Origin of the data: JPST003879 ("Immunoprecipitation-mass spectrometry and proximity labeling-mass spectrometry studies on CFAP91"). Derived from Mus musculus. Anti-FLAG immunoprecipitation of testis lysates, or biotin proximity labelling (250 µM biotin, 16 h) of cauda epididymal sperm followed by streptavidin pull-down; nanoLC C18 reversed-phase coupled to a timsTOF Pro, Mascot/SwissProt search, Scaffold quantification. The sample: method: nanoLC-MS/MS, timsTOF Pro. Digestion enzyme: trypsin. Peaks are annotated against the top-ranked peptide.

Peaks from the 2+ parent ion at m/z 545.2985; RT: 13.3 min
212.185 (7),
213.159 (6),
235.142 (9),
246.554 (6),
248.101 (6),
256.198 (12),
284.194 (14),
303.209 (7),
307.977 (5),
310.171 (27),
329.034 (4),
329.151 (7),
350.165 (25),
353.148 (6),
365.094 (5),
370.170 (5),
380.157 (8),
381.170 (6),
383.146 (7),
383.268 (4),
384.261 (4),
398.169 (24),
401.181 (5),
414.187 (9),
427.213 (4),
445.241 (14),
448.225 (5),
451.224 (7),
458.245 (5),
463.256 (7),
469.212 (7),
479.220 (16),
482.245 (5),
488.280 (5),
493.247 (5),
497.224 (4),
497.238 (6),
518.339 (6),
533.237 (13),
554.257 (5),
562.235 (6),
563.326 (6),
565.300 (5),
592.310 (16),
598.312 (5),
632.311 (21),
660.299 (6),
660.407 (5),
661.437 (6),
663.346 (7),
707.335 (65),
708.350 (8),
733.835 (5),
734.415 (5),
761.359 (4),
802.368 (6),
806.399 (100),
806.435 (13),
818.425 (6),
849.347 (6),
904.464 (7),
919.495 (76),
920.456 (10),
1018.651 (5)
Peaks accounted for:
213.159 → int LV
256.198 → a2
284.194 → b2
310.171 → y2
350.165 → int VYS
380.157 → int YSF-H2O
383.268 → b3
398.169 → int YSF
497.238 → int VYSF
707.335 → y5
806.399 → y6
919.495 → y7
Putative peptide: [Carbamidomethyl]-LLVYSFYK
Certainty: fairly high, 85%
PTMs: carbamidomethylation on the N-terminus
Share of listed intensity explained: 50%
Cleavages seen: 4 of 7
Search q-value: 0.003
Residues the ladder does not order: Y4-F6, Y7-K8